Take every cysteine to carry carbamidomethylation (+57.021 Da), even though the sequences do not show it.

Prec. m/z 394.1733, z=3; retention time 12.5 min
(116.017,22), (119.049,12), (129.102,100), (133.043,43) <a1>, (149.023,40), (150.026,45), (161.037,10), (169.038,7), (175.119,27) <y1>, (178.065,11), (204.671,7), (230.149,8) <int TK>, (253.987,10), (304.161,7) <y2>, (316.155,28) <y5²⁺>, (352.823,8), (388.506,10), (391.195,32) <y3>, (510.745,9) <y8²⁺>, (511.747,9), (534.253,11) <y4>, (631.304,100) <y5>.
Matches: {"CCTKPE(me)SER": "very likely"}
PTMs: methylation on E6
Chemical formula: C45H77N15O18S2
Calculated mass: 1179.5012 Da
Matched intensity: 48%
Bonds covered: 6 of 8
Measured neutral mass: 1179.498 Da

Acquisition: Organism(s): Homo sapiens. The sample was digested using trypsin. Instrument: Q Exactive, HCD.